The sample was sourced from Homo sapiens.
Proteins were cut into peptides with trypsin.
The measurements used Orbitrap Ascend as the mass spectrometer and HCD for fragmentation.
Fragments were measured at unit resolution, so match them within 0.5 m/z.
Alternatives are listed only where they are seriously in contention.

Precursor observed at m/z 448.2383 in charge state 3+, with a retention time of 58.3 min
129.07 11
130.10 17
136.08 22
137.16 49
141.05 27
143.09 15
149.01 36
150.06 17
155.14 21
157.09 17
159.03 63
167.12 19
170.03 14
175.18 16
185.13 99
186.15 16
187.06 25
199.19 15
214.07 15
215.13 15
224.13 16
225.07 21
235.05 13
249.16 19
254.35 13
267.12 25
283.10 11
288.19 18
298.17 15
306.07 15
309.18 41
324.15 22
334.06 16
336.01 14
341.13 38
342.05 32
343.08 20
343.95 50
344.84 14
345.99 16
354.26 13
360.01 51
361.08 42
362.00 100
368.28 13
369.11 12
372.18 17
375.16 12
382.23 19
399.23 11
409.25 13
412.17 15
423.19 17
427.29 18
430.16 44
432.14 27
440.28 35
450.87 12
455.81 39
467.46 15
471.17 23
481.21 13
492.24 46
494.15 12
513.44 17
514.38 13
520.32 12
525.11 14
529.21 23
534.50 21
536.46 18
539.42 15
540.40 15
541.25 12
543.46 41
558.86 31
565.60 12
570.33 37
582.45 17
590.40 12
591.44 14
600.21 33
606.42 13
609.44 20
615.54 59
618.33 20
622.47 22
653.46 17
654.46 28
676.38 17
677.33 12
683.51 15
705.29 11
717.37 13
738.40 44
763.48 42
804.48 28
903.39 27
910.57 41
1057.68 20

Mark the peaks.
y1-18 137.16; y1 155.14; b2 157.09; immonium W 159.03; y2 341.13; y6(2+) 382.23; y3 440.28; y7(2+) 455.81; y4 539.42; y10(2+) 622.47; y5 676.38; y6 763.48; b7 804.48; b8 903.39; y7 910.57; y8 1057.68

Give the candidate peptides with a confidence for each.
VGEFFSHVVWK[Label:13C(6)15N(2)]
Match probability: 99%

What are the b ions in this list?
b2, b7 and b8.

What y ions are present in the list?
y1, y2, y3, y4, y5, y6, y7, y8 and y10.

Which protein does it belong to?
Phosphatidylinositol-3-phosphatase SAC1 (SACM1L, Q9NTJ5), residues 81 to 91.

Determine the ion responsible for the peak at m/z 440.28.
m/z 440.28 is y3: the last 3 residues (VWK), charge 1+.